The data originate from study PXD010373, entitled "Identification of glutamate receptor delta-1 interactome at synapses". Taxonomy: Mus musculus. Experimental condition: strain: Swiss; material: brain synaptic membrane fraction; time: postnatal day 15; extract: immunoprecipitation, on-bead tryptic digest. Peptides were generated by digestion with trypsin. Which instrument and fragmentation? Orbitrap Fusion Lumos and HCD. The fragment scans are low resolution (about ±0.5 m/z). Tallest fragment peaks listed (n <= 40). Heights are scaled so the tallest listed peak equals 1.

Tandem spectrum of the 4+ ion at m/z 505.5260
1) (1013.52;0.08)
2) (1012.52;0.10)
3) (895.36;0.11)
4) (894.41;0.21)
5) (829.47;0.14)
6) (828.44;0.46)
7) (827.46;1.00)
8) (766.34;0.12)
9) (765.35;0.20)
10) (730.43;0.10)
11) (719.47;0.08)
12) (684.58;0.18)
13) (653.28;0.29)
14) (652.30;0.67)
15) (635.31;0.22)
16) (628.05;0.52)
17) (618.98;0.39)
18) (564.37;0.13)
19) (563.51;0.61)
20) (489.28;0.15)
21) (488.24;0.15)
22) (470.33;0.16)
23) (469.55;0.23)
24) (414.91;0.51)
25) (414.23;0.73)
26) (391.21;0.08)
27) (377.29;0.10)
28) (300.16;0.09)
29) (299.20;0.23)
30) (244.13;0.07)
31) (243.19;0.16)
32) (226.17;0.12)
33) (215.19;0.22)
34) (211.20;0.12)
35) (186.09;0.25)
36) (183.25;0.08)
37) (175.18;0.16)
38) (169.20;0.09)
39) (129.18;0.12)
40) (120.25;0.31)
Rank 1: KDNFFIELGQPQWLKR [0.99]
Monoisotopic mass: 2018.0738 Da; Backbone bonds with an ion: 7 of 15; Residues the ladder does not order: K1-F5, G9-Q10, Q12-K15
Fragment annotation: 120.25 -> immonium F, 175.18 -> y1, 226.17 -> b2-H2O, 414.23 -> y6(2+), 488.24 -> b4-NH3, 563.51 -> y9(2+), 618.98 -> y10-H2O(2+), 628.05 -> y10(2+), 635.31 -> b5-NH3, 652.30 -> b5, 653.28 -> b5 iso1, 684.58 -> y11(2+), 730.43 -> y5, 765.35 -> b6, 766.34 -> b6 iso1, 827.46 -> y6, 828.44 -> y6 iso1, 894.41 -> b7, 895.36 -> b7 iso1, 1012.52 -> y8, 1013.52 -> y8 iso1